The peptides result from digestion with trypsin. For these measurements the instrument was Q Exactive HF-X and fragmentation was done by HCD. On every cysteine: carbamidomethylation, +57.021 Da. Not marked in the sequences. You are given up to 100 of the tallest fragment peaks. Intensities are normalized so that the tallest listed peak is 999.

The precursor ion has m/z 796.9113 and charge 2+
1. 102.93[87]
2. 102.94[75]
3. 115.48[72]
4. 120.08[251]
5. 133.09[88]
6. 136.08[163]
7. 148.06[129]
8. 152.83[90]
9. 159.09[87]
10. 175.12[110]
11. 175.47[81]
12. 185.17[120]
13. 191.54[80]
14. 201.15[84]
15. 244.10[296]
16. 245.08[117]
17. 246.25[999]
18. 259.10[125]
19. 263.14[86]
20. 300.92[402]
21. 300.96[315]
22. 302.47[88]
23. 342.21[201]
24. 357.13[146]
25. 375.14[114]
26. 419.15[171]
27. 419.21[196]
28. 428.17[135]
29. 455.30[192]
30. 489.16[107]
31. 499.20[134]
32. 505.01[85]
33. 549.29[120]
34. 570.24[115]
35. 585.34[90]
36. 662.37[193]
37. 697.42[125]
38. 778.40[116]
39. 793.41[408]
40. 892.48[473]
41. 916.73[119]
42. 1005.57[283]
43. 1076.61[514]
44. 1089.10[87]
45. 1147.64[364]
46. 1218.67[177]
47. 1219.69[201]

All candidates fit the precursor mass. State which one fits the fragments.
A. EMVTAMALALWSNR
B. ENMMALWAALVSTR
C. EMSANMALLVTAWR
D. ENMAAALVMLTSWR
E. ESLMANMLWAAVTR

ENMAAALVMLTSWR, labeled D. Compare the matched b and y ions: 1 for A, 4 for B, 1 for C, 11 for D and 1 for E.

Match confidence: very high
Peaks accounted for:
ion	m/z
y1	175.12
y4	549.29
y5	662.37
y6	793.41
y7	892.48
y8	1005.57
y9	1076.61
y10	1147.64
y11	1218.67
b2	244.10
b3	375.14
b3-H2O	357.13
b4-H2O	428.17
b5-H2O	499.20
b6-H2O	570.24
W immonium	159.09